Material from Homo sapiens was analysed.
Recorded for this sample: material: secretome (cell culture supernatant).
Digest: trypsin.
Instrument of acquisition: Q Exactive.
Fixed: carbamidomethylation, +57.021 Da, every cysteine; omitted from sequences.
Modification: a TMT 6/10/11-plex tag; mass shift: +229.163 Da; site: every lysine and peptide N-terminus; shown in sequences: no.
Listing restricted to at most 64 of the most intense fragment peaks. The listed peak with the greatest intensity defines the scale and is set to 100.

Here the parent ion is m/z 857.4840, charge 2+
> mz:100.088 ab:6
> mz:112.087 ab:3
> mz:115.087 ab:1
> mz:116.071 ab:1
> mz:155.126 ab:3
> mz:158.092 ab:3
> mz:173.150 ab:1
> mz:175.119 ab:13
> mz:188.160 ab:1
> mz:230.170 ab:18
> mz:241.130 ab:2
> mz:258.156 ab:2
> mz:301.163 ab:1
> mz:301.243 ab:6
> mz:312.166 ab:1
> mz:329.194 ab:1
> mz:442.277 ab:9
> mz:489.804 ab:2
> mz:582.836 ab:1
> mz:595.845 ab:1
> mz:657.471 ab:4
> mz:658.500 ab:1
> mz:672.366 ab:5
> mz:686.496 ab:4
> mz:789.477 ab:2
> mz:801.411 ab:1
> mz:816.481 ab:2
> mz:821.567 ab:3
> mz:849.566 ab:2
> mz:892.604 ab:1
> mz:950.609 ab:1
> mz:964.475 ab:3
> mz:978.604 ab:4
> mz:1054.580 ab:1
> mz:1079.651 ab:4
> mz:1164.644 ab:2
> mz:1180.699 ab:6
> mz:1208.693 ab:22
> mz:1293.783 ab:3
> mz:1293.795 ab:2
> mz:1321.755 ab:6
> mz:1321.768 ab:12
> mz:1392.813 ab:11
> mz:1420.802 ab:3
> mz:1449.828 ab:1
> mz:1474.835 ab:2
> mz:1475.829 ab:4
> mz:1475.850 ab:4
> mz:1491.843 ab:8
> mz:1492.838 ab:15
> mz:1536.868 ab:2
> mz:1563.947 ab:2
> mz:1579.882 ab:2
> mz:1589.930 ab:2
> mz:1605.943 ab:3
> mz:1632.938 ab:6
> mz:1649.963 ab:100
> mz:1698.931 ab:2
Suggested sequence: VKYETELAM(+15.99)R
P(correct): 99%
PTMs: oxidation on M9; Calculated mass: 1712.9537 Da; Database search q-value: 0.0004; Organism: Homo sapiens; Measured neutral mass: 1712.953 Da; Residues whose order the peaks leave open: V1-K2
Fragment annotation:
175.119	y1
686.496	b2
849.566	b3
978.604	b4
1079.651	b5
1208.693	b6
1321.768	b7
1392.813	b8
158.092	y1-NH3
258.156	y2-CH4SO
329.194	y3-CH4SO
442.277	y4-CH4SO
672.366	y6-CH4SO
801.411	y7-CH4SO
964.475	y8-CH4SO
595.845	b6-H2O²⁺
1475.850	b9-CH4SO
301.243	a1
658.500	a2
821.567	a3
950.609	a4
1180.699	a6
1293.783	a7
112.087	R-NH3 immonium
230.170	intact tag